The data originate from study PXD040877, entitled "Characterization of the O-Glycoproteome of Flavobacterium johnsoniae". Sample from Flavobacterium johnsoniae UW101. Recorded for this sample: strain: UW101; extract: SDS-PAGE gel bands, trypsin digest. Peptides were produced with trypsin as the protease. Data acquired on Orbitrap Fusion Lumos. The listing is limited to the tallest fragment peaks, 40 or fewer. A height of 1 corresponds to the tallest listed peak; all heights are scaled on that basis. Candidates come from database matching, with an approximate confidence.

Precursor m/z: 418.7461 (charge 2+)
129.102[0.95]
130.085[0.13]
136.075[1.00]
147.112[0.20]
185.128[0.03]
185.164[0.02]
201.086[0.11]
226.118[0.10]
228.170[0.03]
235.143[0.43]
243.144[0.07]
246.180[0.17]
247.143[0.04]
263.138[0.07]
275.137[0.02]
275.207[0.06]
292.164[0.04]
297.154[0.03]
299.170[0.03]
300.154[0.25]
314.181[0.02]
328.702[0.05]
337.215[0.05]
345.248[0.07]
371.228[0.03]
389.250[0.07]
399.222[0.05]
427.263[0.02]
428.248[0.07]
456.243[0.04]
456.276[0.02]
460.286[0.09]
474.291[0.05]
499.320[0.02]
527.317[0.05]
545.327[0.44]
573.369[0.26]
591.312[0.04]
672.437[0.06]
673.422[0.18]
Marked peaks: {"y1 +K": 147.11, "y2 +V": 246.18, "y3 +V": 345.25, "y4 +E": 474.29, "y5 +A": 545.33, "b2 +KY": 292.16, "b5 +AEV": 591.31, "y1-H2O": 129.10, "y1-NH3": 130.09, "y2-H2O": 228.17, "y4-H2O": 456.28, "y5-H2O": 527.32, "b2-NH3": 275.14, "int AE": 201.09, "int AEV": 300.15, "int AEVV": 399.22, "Y immonium": 136.08}
Ranked matches:
#1 KYAEVVK (likely)
#2 YKAEVVK (unlikely)
Observed mass: 835.478 Da